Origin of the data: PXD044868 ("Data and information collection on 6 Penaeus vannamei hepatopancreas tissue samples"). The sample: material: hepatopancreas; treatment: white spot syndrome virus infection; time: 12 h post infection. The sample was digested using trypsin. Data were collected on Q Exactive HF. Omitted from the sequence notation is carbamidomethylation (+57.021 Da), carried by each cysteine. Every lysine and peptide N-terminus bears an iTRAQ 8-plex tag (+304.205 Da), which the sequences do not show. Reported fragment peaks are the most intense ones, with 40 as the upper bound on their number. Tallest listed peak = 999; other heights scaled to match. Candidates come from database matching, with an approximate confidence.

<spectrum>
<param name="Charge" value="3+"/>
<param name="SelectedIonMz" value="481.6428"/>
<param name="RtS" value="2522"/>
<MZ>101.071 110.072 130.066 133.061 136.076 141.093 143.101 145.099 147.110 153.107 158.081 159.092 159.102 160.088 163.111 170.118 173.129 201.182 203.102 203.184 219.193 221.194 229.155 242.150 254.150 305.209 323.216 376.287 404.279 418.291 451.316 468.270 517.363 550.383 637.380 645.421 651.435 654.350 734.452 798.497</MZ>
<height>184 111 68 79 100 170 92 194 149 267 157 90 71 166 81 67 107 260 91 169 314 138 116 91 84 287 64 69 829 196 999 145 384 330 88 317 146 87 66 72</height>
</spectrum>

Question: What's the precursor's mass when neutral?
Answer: 1441.907 Da. Working: subtract the proton mass 1.00728 from the m/z, then multiply by 3.

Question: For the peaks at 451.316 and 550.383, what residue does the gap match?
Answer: gap=99.067; residue=valine (V); residue mass=99.068

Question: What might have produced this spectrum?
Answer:
  VIQFTVK [confident]

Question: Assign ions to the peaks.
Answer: y1 at 451.316 | b1 at 404.279 | b2 at 517.363 | y2 at 550.383 | b3 at 645.421 | intact tag at 305.209 | Q immonium at 101.071 | y3 at 651.435 | internal IQ at 242.150 | y4 at 798.497 | a1 at 376.287

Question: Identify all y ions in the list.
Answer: y1, y2, y3 and y4.

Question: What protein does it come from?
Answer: Calreticulin (C7M84_018666, A0A3R7PYG5), residues 90 to 96; the same sequence is also encoded elsewhere (other genes: 1).

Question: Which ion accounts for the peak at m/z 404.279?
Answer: That's b1 at m/z 404.279, in other words the first residue (V), charge 1+.

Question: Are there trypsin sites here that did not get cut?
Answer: Missed sites: 0.